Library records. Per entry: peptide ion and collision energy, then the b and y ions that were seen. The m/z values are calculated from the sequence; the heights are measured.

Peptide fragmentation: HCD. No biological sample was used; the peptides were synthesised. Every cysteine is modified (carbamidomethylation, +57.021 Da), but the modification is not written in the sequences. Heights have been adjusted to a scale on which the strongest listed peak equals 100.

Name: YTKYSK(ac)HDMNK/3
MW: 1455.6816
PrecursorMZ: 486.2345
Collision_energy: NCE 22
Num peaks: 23
147.1128 11 y1
261.1557 3 y2
265.1183 22 b2
322.6447 10 y5^2+
392.1962 10 y3
393.2133 4 b3
407.2107 5 b6^2+
407.6974 3 y6^2+
451.2134 8 y7^2+
475.7402 16 b7^2+
507.2231 18 y4
532.7451 33 y8^2+
533.2536 37 b8^2+
556.2766 1 b4
596.7926 100 y9^2+
598.7739 5 b9^2+
643.3086 3 b5
644.2820 13 y5
647.3165 63 y10^2+
655.7953 19 b10^2+
813.4141 3 b6
814.3876 1 y6
1064.4829 1 y8

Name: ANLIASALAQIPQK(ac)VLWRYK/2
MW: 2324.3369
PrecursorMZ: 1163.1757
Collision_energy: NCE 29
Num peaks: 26
186.0873 6 b2
299.1714 15 b3
412.2554 6 b4
466.2773 5 y3
483.2926 4 b5
570.3246 1 b6
641.3617 6 b7
652.3566 4 y4
754.4457 4 b8
765.4406 6 y5
825.4828 7 b9
842.9985 1 y13^2+
864.5090 1 y6
878.5170 3 y14^2+
922.0331 1 y15^2+
953.5414 6 b10
957.5516 1 y16^2+
1066.6255 5 b11
1163.6783 100 b12
1259.7260 40 y9
1372.8099 8 y10
1500.8685 6 y11
1571.9056 10 y12
1684.9897 3 y13
1756.0269 3 y14
1843.0588 3 y15

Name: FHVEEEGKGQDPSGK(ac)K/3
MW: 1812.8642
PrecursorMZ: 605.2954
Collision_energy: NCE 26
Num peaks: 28
147.1128 3 y1
279.6659 2 y5^2+
285.1346 55 b2
317.2183 1 y2
374.2398 1 y3
384.2030 17 b3
429.7194 1 y8^2+
493.7669 1 y9^2+
507.2380 1 b9^2+
513.2456 3 b4
522.2776 10 y10^2+
558.3246 40 y5
571.2673 3 b10^2+
586.7990 6 y11^2+
628.7808 36 b11^2+
642.2882 4 b5
651.3203 8 y12^2+
673.3515 7 y6
715.8416 36 y13^2+
765.3757 100 y14^2+
771.3308 6 b6
801.4101 1 y7
828.3522 3 b7
833.9052 3 y15^2+
834.3867 5 b15^2+
858.4316 10 y8
956.4472 2 b8
1043.5480 2 y10

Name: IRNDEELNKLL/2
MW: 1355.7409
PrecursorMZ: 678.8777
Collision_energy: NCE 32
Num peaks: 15
132.1019 3 y1
245.1860 13 y2
270.1924 4 b2
373.2809 9 y3
379.1774 2 b6^2+
487.3239 2 y4
499.2623 13 b4
556.7884 10 b9^2+
613.3304 100 b10^2+
622.3357 6 y10^2+
628.3049 13 b5
757.3475 54 b6
870.4316 67 b7
984.4745 87 b8
1112.5695 42 b9